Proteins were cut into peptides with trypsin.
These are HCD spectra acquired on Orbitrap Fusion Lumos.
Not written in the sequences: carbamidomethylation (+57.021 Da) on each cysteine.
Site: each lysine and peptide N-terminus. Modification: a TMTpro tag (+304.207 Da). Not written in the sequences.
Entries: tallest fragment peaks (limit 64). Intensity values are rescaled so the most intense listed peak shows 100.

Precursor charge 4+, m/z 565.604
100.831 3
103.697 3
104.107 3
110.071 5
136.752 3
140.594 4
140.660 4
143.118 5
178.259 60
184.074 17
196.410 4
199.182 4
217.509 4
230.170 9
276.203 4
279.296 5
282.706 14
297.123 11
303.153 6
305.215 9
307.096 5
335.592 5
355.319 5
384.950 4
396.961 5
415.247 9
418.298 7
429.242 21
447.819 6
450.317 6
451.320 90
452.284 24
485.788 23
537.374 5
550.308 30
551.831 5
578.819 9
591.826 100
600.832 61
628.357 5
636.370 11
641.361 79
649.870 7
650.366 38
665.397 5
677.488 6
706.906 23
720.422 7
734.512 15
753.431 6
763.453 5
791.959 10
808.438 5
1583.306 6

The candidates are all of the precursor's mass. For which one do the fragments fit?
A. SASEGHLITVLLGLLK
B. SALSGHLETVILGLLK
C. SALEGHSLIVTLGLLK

B, namely SALSGHLETVILGLLK. Matched fragment ions of the b and y series: 10 for A, 13 for B and 8 for C.

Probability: 0.99
Fragment assignments: 451.320 y1 +K, 282.706 y2 2+ +L, 677.488 y3 +L, 734.512 y4 +G, 720.422 b5, 429.242 b6 2+ +H, 485.788 b7 2+ +L, 550.308 b8 2+ +E, 600.832 b9 2+ +T, 650.366 b10 2+ +V, 706.906 b11 2+ +I, 763.453 b12 2+ +L, 791.959 b13 2+ +G, 591.826 b9-H2O 2+, 641.361 b10-H2O 2+, 110.071 imm. H, 305.215 tag ion